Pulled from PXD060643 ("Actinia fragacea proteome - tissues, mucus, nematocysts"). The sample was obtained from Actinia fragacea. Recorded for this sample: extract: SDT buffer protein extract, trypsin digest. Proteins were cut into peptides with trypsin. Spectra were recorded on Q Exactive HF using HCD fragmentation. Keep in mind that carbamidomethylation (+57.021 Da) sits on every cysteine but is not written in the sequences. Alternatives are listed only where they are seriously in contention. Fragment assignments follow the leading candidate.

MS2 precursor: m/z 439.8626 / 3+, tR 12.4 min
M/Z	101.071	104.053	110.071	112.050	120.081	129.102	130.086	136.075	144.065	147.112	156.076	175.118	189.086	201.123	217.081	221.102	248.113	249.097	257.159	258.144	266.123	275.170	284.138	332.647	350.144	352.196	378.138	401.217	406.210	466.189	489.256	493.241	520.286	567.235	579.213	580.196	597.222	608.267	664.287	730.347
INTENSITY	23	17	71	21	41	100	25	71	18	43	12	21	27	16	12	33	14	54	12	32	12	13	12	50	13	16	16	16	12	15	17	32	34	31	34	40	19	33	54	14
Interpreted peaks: {"y1": 147.11, "y2": 275.17, "y3": 406.21, "y4": 493.24, "y5": 608.27, "b2": 266.12, "b5": 597.22, "y1-H2O": 129.10, "y1-NH3": 130.09, "y2-H2O": 257.16, "y2-NH3": 258.14, "b2-H2O": 248.11, "b2-NH3": 249.10, "b3-NH3": 378.14, "b5-H2O": 579.21, "b5-NH3": 580.20, "a1": 101.07, "int. ES-CO": 189.09, "int. ES": 217.08, "imm M": 104.05, "imm H": 110.07}
Candidate peptides:
* QHESDLDSMQK 99%
Modifications: none; Theoretical neutral mass: 1316.5667 Da; Precursor error: -0.5 ppm; From protein: Tropomyosin-2-like (LOC116295717, A0A6P8I3W1); Precursor neutral mass: 1316.566 Da